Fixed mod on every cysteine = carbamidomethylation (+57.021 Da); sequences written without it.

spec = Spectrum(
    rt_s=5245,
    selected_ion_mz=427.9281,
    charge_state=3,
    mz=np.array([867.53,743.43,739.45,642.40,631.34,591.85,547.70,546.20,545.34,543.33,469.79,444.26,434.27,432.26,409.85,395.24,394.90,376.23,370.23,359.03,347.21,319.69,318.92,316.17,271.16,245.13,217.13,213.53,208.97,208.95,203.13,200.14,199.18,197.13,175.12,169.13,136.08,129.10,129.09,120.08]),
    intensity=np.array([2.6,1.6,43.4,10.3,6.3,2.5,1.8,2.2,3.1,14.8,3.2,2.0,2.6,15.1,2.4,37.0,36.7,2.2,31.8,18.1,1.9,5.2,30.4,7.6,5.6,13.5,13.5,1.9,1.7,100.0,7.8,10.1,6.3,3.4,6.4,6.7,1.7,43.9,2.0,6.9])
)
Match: VPFAKPPLGSLR (0.99)
PTMs: none; Monoisotopic mass: 1280.7605 Da; Precursor error: +1.5 ppm; Bond coverage: 9 of 11; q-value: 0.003; Precursor neutral mass: 1280.762 Da; Cleavage: one end was not made by the enzyme
Fragment ions:
* 739.45 = y7
* 395.24 = y11^3 13C
* 394.90 = y11^3
* 370.23 = y7^2
* 432.26 = y4
* 543.33 = b5
* 642.40 = y6
* 316.17 = internal PFA
* 120.08 = imm(F)
* 169.13 = a2
* 175.12 = y1
* 197.13 = b2
* 469.79 = y9^2
* 545.34 = y5
* 434.27 = y8^2
* 867.53 = y8
* 591.85 = y11^2
* 444.26 = internal PFAK
* 347.21 = internal FAK

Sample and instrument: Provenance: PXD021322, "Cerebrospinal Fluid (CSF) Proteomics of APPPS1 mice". Source organism: Mus musculus. Sample details: material: cerebrospinal fluid; time: adult. The protein sample was treated with trypsin for digestion. Spectra were recorded on Q Exactive using HCD fragmentation.